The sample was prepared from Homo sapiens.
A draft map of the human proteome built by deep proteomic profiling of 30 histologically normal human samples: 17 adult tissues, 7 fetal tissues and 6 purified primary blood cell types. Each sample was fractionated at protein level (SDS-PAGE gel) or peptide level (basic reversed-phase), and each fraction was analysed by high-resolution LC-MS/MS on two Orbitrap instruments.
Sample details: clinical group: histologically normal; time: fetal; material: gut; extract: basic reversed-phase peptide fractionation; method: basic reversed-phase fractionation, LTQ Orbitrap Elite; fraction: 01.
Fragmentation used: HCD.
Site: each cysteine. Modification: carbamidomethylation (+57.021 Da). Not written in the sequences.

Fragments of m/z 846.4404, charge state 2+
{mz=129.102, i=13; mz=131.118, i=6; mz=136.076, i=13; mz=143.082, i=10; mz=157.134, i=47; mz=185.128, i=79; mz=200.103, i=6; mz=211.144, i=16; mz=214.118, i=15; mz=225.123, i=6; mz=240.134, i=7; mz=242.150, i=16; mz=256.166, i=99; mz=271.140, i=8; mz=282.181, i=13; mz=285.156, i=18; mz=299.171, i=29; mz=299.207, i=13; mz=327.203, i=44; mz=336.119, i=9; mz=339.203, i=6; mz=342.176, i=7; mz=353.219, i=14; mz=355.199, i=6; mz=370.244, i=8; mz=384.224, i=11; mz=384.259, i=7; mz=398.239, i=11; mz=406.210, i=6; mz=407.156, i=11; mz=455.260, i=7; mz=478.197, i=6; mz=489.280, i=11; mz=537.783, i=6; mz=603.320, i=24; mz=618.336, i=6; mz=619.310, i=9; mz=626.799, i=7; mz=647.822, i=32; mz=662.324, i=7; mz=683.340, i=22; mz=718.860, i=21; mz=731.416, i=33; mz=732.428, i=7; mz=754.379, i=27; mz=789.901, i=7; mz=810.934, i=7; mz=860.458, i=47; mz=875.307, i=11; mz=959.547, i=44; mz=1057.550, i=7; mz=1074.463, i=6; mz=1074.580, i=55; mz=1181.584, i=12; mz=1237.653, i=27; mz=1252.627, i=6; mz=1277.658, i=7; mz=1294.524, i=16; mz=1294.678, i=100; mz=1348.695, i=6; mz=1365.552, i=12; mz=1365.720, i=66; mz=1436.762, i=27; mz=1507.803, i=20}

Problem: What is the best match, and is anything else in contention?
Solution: ALAAAGYDVEKNNSRI
Estimated probability: 99%

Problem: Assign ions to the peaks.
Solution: 136.076 Imm-Y; 143.082 AA internal; 157.134 a2; 185.128 b2; 200.103 AAG internal; 214.118 AAA internal; 256.166 b3; 271.140 AAAG internal; 299.207 a4; 327.203 b4; 336.119 GYD internal; 370.244 a5; 398.239 b5; 407.156 AGYD internal; 455.260 b6; 489.280 y4; 537.783 y9^2; 603.320 y5; 619.310 y10^2; 647.822 y11^2; 683.340 y12^2; 718.860 y13^2; 731.416 y6; 754.379 y14^2; 860.458 y7